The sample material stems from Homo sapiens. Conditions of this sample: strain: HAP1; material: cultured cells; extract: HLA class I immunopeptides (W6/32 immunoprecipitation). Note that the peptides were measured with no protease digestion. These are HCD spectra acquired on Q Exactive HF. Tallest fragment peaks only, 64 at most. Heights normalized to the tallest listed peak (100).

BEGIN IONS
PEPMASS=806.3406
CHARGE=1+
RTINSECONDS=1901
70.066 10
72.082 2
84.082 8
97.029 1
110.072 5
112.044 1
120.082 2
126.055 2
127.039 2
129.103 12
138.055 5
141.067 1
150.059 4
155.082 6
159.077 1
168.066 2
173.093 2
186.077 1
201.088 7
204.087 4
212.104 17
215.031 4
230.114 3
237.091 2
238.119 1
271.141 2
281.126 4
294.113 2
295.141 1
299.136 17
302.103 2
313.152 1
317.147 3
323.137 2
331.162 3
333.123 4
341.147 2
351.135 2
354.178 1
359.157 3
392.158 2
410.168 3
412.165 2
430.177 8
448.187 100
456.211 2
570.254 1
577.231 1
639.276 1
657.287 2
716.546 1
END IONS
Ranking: {"GTAEPGGSM": 0.99}
Modified residues: none
Formula: C31H51N9O14S
Theoretical neutral mass: 805.3276 Da
Mass error: +7.1 ppm
Explained intensity: 72%
Bonds covered: 7 of 8
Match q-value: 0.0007
From protein: Smoothelin (SMTN, P53814)
Protein's organism: Homo sapiens
Neutral mass: 805.333 Da
Peak identities:
70.066  imm P
150.059  y1
155.082  internal-PG
159.077  b2
173.093  internal-TA
201.088  internal-AE
212.104  internal-PGG
230.114  b3
237.091  y2
294.113  y3
299.136  internal-PGGS
331.162  a4
333.123  y4-H2O
341.147  b4-H2O
351.135  y4
359.157  b4
430.177  y5-H2O
448.187  y5
456.211  b5
570.254  b7
577.231  y6
639.276  b8-H2O
657.287  b8